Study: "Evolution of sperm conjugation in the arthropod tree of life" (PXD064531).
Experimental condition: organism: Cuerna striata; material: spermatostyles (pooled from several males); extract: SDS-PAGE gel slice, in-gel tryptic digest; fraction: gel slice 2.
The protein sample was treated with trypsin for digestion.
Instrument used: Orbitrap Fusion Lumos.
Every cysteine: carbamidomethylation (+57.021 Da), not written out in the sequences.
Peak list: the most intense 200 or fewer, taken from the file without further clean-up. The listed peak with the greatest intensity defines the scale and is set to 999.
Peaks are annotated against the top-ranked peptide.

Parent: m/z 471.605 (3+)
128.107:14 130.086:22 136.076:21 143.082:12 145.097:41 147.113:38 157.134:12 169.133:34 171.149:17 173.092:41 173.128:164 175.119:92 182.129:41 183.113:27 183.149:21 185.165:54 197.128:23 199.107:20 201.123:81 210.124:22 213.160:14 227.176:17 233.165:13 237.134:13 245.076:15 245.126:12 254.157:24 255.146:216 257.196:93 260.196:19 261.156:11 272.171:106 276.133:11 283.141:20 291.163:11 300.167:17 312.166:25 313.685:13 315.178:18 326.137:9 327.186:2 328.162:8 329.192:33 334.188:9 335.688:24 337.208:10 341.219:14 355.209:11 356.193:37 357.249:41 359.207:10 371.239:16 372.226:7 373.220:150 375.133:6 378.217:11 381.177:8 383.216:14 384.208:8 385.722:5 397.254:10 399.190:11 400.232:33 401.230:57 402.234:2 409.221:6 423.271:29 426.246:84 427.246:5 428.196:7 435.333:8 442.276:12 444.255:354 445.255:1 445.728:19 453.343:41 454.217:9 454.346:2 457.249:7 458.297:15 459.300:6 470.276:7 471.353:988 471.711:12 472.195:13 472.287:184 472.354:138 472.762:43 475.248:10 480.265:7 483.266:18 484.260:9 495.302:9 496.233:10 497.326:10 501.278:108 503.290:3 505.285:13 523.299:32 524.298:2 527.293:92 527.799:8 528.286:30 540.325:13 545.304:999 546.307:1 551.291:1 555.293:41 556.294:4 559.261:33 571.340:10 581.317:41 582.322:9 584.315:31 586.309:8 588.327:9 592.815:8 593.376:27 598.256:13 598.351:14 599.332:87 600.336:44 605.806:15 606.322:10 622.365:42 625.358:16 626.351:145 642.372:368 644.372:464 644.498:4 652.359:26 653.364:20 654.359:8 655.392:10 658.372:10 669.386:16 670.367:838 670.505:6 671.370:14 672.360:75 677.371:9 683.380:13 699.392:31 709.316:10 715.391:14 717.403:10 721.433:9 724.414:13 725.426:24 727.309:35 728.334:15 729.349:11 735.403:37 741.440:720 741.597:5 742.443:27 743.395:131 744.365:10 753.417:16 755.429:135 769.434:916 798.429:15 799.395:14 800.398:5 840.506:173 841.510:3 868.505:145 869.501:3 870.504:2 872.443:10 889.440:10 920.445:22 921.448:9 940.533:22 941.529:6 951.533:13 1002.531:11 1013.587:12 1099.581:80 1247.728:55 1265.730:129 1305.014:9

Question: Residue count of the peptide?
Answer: 13 residues.

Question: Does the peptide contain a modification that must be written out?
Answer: No reportable modification.

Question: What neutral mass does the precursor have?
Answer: (m/z − 1.00728) × 3 = 1411.793 Da.

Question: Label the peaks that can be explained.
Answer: y1 +R (175.119) | y2 +P (272.171) | y3 +T (373.220) | y4 +A (444.255) | y5 +T (545.304) | y6 +V (644.372) | y7++ +V (372.226) | y12 (1265.730) | b2 +FP (245.126) | b3 +R (401.230) | b5 +PT (599.332) | b5++ (300.167) | b6 +A (670.367) | b6++ (335.688) | b7 +V (769.434) | b8 +V (868.505) | y2-NH3 (255.146) | y3-H2O (355.209) | y3-NH3 (356.193) | y4-H2O (426.246) | y5-H2O (527.293) | y6-H2O++ (313.685) | y7-H2O (725.426) | y12-H2O (1247.728) | b3-H2O (383.216) | b3-NH3 (384.208) | b5-H2O (581.317) | b5-H2O++ (291.163) | b6-H2O (652.359) | b9-H2O (951.533) | a6 (642.372) | a7 (741.440) | a8 (840.506) | internal-TA-CO (145.097) | internal-TA (173.092) | internal-VT-CO (173.128) | internal-VT-H2O (183.113) | internal-PT (199.107) | internal-VT (201.123) | internal-PRPTA (523.299) | internal-PRPTAV (622.365) | b3 iso1 (402.234) | y4-H2O iso1 (427.246) | y4 iso1 (445.255) | internal-PRPTA iso1 (524.298) | y5 iso1 (546.307) | b5-H2O iso1 (582.322) | b5 iso1 (600.336) | b6-H2O iso1 (653.364) | b6 iso1 (671.370) | a7 iso1 (742.443) | a8 iso1 (841.510) | b8 iso1 (869.501) | b8 iso2 (870.504)

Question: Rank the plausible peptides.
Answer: FPRPTAVVTATPR
How sure: almost certain, 99%
Could also be: nothing close

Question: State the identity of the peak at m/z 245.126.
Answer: m/z 245.126 is b2: the first 2 residues (FP), charge 1+.

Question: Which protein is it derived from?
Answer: Uncharacterized protein (g.23122, A0A1B6FGV6, Cuerna arida), residues 159 to 171.

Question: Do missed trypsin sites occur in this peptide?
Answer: No.